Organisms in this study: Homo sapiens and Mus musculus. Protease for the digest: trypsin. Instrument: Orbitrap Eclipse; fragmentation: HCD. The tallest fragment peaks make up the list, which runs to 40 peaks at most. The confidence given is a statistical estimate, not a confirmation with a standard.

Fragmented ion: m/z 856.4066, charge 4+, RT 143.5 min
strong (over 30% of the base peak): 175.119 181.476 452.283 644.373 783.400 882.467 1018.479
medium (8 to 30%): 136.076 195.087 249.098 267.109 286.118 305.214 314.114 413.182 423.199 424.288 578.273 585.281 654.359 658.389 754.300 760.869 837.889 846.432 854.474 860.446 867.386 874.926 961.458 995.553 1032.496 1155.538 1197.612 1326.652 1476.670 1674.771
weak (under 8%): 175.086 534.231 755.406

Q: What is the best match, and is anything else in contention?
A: [TMTpro]-FW[Oxidation]EVISDEHGIDPTGTYHGDSDLQLDR
How sure: 0.90
Could also be: none close

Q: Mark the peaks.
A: 175.119: y1+, 644.373: y5+, 846.432: y7+, 961.458: y8+, 1018.479: y9+, 1155.538: y10+, 578.273: y10++, 1476.670: y13+, 1674.771: y15+, 837.889: y15++, 452.283: b1+, 654.359: b2+, 783.400: b3+, 882.467: b4+, 995.553: b5+, 1197.612: b7+, 1326.652: b8+, 760.869: b10++, 874.926: b12++, 424.288: a1+, 755.406: a3+, 854.474: a4+, 195.087: HG internal, 249.098: EH-H2O internal, 267.109: EH internal, 423.199: HGID internal, 136.076: imm Y, 305.214: tag ion

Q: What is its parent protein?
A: Tubulin beta chain (TUBB, P07437, Homo sapiens), residues 20 to 46.